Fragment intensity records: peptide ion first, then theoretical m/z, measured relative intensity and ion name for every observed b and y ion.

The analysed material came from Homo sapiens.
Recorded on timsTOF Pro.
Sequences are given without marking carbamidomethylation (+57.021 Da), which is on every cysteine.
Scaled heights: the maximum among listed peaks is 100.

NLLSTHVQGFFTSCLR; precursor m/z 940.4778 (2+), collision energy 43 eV
341.218	86	b3
529.298	100	b5
535.266	90	y4
666.357	51	b6
765.425	87	b7
893.484	34	b8
930.450	61	y7
1097.574	62	b10
1115.530	56	y9
1214.599	35	y10

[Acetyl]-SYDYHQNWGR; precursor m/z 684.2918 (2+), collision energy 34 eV
293.113	46	b2
408.140	35	b3
418.220	13	y3
532.263	92	y4
660.321	100	y5
708.262	37	b5
797.380	43	y6
836.321	15	b6
950.364	16	b7
960.443	28	y7
1075.470	30	y8
1136.443	17	b8

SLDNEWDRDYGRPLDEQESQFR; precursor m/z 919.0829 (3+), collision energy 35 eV
537.278	45	y4
812.889	75	y13^2
859.400	100	b14^2
860.342	13	b7
916.914	81	b15^2
923.422	34	y7
948.453	31	y15^2
981.435	57	b16^2
1131.470	96	b9
1153.501	38	b19^2

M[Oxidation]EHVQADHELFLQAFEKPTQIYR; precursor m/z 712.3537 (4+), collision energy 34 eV
277.085	32	b2
389.216	30	y6^2
451.266	15	y3
453.264	40	y7^2
482.701	52	b8^2
513.213	30	b4
517.785	69	y8^2
547.222	71	b9^2
579.325	27	y4
603.764	8	b10^2
626.838	32	y10^2
677.298	100	b11^2
680.373	34	y5
690.867	41	y11^2
733.840	68	b12^2
747.409	45	y12^2
777.425	73	y6
797.870	27	b13^2
820.943	54	y13^2
827.335	37	b7
833.388	29	b14^2
877.485	48	y14^2
905.520	30	y7
942.007	17	y15^2
964.394	30	b8
971.444	33	b16^2
1034.563	8	y8
1093.437	8	b9
1181.631	25	y9
1252.668	35	y10

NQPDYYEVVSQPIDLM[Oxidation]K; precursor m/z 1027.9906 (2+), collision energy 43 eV
243.109	72	b2
294.148	16	y2
340.162	30	b3
407.232	26	y3
522.259	52	y4
618.252	45	b5
732.396	100	y6
781.315	27	b6
860.455	51	y7
910.358	25	b7
947.487	59	y8
1009.426	34	b8
1046.555	19	y9
1108.495	31	b9
1145.623	25	y10
1195.527	15	b10
1274.666	37	y11
1437.729	36	y12

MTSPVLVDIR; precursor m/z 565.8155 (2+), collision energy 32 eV
288.203	34	y2
403.230	20	y3
502.298	54	y4
516.249	43	b5
615.382	100	y5
629.333	12	b6
728.401	35	b7
811.504	40	y7

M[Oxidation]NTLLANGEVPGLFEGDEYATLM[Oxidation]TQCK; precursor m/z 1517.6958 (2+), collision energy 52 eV
435.202	87	y3
536.250	39	y4
589.301	89	b5
660.339	61	b6
683.285	46	y5
774.381	46	b7
897.417	22	y7
960.445	76	b9
1059.514	100	b10
1156.567	76	b11
1213.588	85	b12

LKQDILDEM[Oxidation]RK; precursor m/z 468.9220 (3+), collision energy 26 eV
242.186	51	b2
303.214	27	y2
347.663	26	y5^2
370.245	17	b3
404.205	46	y6^2
450.249	26	y3
460.747	31	y7^2
485.272	100	b4
518.261	31	y8^2
579.292	46	y4
582.290	73	y9^2
598.356	41	b5
646.337	56	y10^2
694.319	67	y5
711.440	12	b6
807.403	60	y6
826.467	14	b7
920.487	38	y7
1035.514	14	y8
1163.573	27	y9

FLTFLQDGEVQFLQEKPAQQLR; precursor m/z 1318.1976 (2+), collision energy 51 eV
362.207	63	b3
416.262	100	y3
544.320	24	y4
622.360	50	b5
712.410	55	y6
750.419	58	b6
840.505	85	y7
865.445	48	b7
969.548	38	y8
1051.510	26	b9
1097.606	46	y9
1150.578	11	b10
1210.690	78	y10
1278.636	64	b11
1425.705	29	b12
1485.817	41	y12
1584.886	12	y13

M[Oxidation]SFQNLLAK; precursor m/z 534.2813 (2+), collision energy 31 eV
235.075	39	b2
331.234	22	y3
444.318	62	y4
510.202	41	b4
558.361	100	y5
624.245	35	b5
686.420	23	y6
833.488	42	y7
920.520	28	y8

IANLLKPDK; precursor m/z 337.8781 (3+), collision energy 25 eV
262.140	48	y2
359.193	100	y3
412.255	45	b4
487.287	57	y4
600.372	30	y5
713.456	22	y6
827.499	22	y7

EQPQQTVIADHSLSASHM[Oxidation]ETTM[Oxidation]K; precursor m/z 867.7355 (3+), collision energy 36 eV
258.108	83	b2
294.148	49	y2
483.220	100	b4
611.278	52	b5
625.286	39	y5
712.326	47	b6
724.362	30	b13^2
746.332	28	y13^2
772.322	43	y6
803.845	97	y14^2
811.394	51	b7
839.364	49	y15^2
895.906	74	y16^2
924.479	24	b8
945.440	78	y17^2
995.964	83	y18^2
1059.993	47	y19^2
1067.450	29	y9
1124.023	63	y20^2
1154.482	28	y10
1172.549	98	y21^2

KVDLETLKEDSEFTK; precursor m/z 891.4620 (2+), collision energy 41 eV
248.160	76	y2
343.198	74	b3
395.229	32	y3
456.282	57	b4
524.271	12	y4
585.324	86	b5
611.304	100	y5
686.372	61	b6
726.330	68	y6
799.456	41	b7
855.373	54	y7
927.551	54	b8
983.468	36	y8
1096.552	60	y9
1171.620	23	b10
1197.600	26	y10
1326.642	23	y11
1387.695	22	b12